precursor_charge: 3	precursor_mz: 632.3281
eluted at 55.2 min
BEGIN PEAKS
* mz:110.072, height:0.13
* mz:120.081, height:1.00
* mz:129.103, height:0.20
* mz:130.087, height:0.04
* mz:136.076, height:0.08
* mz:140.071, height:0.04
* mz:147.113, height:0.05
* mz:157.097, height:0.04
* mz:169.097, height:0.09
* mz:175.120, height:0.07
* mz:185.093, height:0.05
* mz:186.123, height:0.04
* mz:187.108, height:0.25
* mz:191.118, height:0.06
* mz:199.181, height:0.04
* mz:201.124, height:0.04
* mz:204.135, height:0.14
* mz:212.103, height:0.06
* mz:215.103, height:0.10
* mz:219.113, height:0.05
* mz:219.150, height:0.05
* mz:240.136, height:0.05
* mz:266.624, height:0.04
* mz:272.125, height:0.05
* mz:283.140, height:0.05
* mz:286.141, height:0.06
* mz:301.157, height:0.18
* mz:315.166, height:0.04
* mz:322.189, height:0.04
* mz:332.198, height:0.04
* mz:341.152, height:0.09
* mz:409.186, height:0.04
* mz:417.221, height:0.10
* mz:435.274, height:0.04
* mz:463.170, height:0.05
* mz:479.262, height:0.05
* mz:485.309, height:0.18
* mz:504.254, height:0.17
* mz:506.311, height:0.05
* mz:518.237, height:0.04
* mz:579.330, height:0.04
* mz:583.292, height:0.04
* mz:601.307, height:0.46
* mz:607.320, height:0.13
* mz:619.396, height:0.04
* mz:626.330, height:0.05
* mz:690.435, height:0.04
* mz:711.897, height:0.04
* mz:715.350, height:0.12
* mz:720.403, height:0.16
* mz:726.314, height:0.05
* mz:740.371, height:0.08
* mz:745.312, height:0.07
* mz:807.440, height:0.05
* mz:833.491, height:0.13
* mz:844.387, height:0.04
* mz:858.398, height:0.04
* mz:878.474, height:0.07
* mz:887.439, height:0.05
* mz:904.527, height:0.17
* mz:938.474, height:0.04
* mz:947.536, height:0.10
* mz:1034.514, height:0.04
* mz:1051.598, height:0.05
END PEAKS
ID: DVALAHILAFENPSANGR - high
Modified residues: none; Elemental formula: C83H131N25O26; Error: -3.8 ppm; Backbone bonds with an ion: 12 of 17; Order not fixed by the main ion series: D1-V2, L4-H6, A15-G17
Peak annotations: 110.072 [H immonium]; 120.081 [F immonium]; 157.097 [PS-CO internal]; 175.120 [y1]; 185.093 [PS internal]; 187.108 [a2]; 191.118 [AF-CO internal]; 212.103 [NP internal]; 215.103 [b2]; 219.113 [AF internal]; 286.141 [b3]; 301.157 [y6^2+]; 322.189 [LAH internal]; 332.198 [LAF internal]; 417.221 [y4]; 435.274 [LAHI internal]; 504.254 [y5]; 579.330 [a6]; 583.292 [y6-H2O]; 601.307 [y6]; 607.320 [b6]; 626.330 [prec-H2O^3+]; 715.350 [y7]; 720.403 [b7]; 740.371 [y14-NH3^2+]; 833.491 [b8]; 844.387 [y8]; 904.527 [b9]; 1051.598 [b10]

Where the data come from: Proteolysis: trypsin. MS/MS fragmentation: HCD.